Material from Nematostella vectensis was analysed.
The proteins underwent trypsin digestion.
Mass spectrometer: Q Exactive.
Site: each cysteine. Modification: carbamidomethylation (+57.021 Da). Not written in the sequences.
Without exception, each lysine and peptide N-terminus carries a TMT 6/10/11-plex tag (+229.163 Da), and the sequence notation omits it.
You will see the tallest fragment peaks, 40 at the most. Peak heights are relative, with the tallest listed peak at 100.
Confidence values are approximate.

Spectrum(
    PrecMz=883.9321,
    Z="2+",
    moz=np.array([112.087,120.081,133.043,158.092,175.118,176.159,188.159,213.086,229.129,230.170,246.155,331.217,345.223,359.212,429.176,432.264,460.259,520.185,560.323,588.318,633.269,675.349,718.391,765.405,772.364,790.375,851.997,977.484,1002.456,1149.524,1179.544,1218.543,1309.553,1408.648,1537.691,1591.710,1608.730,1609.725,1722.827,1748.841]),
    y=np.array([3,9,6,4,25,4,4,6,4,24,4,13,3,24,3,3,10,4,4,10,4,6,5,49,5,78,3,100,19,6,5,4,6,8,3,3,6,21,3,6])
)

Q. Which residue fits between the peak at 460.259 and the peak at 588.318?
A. Peak-to-peak difference 128.059; matches glutamine (Q), residue mass 128.059.

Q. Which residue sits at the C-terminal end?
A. R = arginine.

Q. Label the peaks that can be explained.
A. 175.118 -> y1 +R | 246.155 -> y2 +A | 345.223 -> y3 +V | 765.405 -> y6 +FCI | 977.484 -> y8 +PD | 1179.544 -> y10 +SD | 1408.648 -> y12 +TQ | 359.212 -> b1 +E | 460.259 -> b2 +T | 588.318 -> b3 +Q | 675.349 -> b4 +S | 790.375 -> b5 +D | 1002.456 -> b7 +PD | 1149.524 -> b8 +F | 1309.553 -> b9 +C | 158.092 -> y1-NH3 | 229.129 -> y2-NH3 | 772.364 -> b5-H2O | 331.217 -> a1 | 432.264 -> a2 | 560.323 -> a3 | 213.086 -> internal DP | 520.185 -> internal PDFC | 633.269 -> internal PDFCI | 112.087 -> immonium R-NH3 | 120.081 -> immonium F | 133.043 -> immonium C(cam) | 230.170 -> whole tag

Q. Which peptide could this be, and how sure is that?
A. ETQSDPDFCIVAR 0.99